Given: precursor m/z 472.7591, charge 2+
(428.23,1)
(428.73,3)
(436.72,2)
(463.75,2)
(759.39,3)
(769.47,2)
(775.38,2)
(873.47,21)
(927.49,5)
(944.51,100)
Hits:
- APARTMARA | probable
Mods: none; Chemical formula: C38H69N15O11S; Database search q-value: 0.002; Source protein: Kunitz-type protease inhibitor 1 (SPINT1, O43278); Location: 2-10; Neutral mass: 943.504 Da
Fragment assignments: 428.23 (b8(2+)), 428.73 (y8-NH3(2+)), 463.75 (precursor-H2O(2+)), 759.39 (y7-NH3), 873.47 (y8), 944.51 (precursor)

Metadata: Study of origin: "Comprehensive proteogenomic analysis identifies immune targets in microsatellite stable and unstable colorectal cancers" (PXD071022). Sample origin: Homo sapiens. Recorded for this sample: material: primary tumor tissue (colon); clinical group: colorectal adenocarcinoma; extract: HLA class I peptides (W6/32 immunoprecipitation). No protease was added before measurement. For these measurements the instrument was Orbitrap Ascend.